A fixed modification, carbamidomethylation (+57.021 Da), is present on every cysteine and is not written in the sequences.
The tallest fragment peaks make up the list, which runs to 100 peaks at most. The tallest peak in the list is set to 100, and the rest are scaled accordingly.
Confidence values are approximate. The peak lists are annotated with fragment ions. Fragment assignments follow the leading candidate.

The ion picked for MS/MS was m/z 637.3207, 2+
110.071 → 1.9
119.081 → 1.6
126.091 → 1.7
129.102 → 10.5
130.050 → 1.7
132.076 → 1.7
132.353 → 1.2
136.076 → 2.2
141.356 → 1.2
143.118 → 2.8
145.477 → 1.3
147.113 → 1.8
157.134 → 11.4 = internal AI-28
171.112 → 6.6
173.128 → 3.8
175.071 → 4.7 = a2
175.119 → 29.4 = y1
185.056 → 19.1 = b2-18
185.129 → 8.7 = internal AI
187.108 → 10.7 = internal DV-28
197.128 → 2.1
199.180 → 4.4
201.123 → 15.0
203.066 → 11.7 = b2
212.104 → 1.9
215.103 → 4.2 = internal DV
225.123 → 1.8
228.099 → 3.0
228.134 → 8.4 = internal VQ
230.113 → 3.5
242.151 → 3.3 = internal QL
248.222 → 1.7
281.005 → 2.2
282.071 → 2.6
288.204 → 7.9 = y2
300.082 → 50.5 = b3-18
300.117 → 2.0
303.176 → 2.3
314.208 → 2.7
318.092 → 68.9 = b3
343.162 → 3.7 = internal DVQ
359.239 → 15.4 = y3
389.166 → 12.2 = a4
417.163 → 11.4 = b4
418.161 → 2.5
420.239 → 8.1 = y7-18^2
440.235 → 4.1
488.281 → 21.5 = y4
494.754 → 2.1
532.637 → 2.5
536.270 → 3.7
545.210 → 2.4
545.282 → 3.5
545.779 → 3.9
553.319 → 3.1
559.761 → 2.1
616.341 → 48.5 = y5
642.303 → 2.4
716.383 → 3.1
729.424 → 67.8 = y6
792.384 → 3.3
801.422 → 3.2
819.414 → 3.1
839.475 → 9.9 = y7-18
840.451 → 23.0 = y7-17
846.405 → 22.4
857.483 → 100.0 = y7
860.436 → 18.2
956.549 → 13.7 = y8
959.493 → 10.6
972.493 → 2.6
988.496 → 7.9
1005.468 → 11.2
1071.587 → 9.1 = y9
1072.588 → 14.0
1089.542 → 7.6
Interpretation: DSDVQLQEAIR (99%)
Formula: C52H88N16O21; Error: -3.3 ppm; Intensity explained: 72%; Cleavages seen: 9 of 10; Protein: Melanocortin-2 receptor accessory protein 2 (MRAP2, Q96G30); Taxon: Homo sapiens

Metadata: The sample was sourced from Homo sapiens. Tandem mass spectra were obtained by HCD.